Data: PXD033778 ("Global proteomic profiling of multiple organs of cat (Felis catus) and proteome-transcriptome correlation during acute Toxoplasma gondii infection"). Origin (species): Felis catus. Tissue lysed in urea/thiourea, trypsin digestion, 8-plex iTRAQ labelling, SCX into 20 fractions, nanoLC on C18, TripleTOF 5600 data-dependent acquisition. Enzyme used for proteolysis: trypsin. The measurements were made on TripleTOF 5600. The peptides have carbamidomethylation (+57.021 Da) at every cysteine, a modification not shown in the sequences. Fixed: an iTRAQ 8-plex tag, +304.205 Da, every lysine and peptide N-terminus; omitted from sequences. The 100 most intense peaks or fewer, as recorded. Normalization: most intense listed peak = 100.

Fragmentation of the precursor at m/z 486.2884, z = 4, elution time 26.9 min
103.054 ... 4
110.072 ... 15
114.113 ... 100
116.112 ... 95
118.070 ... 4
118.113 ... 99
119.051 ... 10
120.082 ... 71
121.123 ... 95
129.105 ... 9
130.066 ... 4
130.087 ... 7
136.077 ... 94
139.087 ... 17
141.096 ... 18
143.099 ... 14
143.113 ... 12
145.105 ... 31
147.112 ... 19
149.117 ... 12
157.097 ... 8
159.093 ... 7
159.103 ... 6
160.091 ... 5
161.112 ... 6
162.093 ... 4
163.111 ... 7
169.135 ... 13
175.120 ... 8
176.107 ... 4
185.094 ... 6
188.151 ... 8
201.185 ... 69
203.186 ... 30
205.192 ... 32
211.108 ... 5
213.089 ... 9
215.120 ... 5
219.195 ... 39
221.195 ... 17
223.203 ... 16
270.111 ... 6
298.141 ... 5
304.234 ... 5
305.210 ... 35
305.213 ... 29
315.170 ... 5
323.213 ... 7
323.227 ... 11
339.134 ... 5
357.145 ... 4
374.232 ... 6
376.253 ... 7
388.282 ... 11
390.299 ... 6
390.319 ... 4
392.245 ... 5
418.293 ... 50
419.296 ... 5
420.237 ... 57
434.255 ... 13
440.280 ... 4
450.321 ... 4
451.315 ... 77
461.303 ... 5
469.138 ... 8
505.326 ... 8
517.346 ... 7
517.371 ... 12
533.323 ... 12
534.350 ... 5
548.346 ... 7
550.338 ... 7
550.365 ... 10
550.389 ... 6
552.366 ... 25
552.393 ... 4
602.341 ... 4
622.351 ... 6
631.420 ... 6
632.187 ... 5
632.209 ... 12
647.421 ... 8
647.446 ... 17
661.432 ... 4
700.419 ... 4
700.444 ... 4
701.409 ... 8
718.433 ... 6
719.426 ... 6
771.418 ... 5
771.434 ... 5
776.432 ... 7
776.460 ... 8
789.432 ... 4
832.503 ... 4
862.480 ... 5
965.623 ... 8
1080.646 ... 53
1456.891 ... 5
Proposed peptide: DLKDYFTK
Est. probability: 99%
Modified residues: only the fixed ones | Molecular formula: C69[13C]21H144N19[15N]3O24 | Error: -4.9 ppm | Bond coverage: 7 of 7 | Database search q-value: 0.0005 | Stretches of unproven order: none
Peak assignments: 114.11 reporter ion, 116.11 reporter ion, 118.11 reporter ion, 136.08 Imm-Y, 305.21 intact tag, 392.25 a1, 420.24 b1, 451.32 y1, 505.33 a2, 533.32 b2, 534.35 y2-H2O, 552.37 y2, 622.35 b5²⁺, 862.48 y4, 965.62 b3, 1080.65 b4